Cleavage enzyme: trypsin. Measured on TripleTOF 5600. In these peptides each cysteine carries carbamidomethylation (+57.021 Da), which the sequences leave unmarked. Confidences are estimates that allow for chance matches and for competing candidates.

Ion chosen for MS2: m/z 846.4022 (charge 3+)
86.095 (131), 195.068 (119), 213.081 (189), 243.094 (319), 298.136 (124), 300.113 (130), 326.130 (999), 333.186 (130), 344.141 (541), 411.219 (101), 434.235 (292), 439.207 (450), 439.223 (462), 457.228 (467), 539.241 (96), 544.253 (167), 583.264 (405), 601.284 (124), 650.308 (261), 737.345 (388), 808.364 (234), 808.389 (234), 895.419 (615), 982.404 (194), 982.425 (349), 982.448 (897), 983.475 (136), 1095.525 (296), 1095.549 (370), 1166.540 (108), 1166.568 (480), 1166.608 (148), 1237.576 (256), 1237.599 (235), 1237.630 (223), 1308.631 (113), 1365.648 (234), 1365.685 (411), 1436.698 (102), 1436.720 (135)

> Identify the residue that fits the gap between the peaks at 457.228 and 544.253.
The distance between the peaks is 87.025, which fits the residue mass of serine (S), 87.032.

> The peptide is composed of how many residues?
A total of 28 residues.

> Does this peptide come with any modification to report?
Yes - acetylation on the N-terminus.

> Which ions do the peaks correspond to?
86.10: imm(L/I); 243.09: b2; 326.13: b3-H2O; 333.19: y3; 344.14: b3; 434.24: y4; 439.21: y9-H2O²⁺; 439.22: b4-H2O; 457.23: b4; 544.25: b5; 583.26: b6-H2O; 601.28: b6; 650.31: y6; 737.35: y7; 808.39: y8; 895.42: y9; 982.45: y10; 1095.53: y11; 1166.57: y12; 1237.60: y13; 1308.63: y14; 1365.65: y15; 1436.70: y16

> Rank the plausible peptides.
(+42.01)-AETLSGLGDSGAAGAAALSSASSETGTR (confident)

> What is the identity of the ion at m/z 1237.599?
m/z 1237.599 represents y13, namely the last 13 residues (AALSSASSETGTR), charge 1+.

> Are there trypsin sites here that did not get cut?
Missed sites: 0.